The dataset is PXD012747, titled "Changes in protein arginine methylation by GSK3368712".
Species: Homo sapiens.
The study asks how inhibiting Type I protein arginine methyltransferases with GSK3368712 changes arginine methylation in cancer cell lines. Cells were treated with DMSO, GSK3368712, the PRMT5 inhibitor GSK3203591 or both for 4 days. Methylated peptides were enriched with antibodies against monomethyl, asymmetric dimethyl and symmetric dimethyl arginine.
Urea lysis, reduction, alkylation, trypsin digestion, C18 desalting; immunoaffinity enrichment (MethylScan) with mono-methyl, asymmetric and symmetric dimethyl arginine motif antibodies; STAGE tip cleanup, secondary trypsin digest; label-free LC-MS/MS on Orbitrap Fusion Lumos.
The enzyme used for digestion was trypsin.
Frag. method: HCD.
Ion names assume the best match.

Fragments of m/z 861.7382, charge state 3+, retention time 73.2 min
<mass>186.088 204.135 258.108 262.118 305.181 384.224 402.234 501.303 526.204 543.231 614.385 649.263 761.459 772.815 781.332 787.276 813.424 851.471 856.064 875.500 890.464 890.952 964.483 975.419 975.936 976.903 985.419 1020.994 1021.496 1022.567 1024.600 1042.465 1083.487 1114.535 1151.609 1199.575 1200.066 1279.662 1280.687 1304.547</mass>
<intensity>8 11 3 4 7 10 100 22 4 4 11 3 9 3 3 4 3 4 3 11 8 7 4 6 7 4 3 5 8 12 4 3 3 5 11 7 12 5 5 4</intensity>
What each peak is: nothing assigned
Interpretation: no confident match